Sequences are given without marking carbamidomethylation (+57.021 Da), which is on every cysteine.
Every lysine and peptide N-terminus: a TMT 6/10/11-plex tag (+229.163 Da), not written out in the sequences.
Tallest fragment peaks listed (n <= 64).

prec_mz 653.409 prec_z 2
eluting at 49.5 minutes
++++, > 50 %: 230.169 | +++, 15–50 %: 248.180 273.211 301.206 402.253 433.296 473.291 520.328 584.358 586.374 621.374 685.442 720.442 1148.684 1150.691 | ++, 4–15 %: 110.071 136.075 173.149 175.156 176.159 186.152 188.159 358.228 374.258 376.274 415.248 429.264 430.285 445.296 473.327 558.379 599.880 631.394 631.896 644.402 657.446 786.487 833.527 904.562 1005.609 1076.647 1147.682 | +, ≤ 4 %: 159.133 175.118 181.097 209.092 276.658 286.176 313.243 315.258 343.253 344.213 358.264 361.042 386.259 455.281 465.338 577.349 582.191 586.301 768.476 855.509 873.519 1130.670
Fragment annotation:
376.274 y1 +K
433.296 y2 +G
520.328 y3 +S
621.374 y4 +T
720.442 y5 +V
833.527 y6 +L
904.562 y7 +A
1005.609 y8 +T
301.206 b1 +A
402.253 b2 +T
473.291 b3 +A
586.374 b4 +L
685.442 b5 +V
786.487 b6 +T
873.519 b7 +S
358.264 y1-H2O
455.281 b3-H2O
768.476 b6-H2O
855.509 b7-H2O
273.211 a1
374.258 a2
445.296 a3
558.379 a4
657.446 a5
644.402 precursor-H2O^2
286.176 int TAL
230.169 whole tag
Peptide: ATALVTSGK [99%]
Monoisotopic mass: 1304.8069 Da
Share of listed intensity explained: 68%
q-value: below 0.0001
Source protein: Ubiquitin-associated protein 2 (Ubap2, Q91VX2)
Residues: 798-806
Measured neutral mass: 1304.803 Da
Order not fixed by the main ion series: none

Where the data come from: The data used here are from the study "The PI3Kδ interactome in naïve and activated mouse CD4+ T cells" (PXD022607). Sample origin: Mus musculus. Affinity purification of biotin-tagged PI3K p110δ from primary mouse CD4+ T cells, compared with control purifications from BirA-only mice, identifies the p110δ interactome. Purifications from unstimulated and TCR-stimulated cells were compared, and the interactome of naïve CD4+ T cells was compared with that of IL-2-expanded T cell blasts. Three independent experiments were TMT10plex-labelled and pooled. Digestion of the proteins employed trypsin. Fragment spectra were generated by HCD and measured on Q Exactive Plus.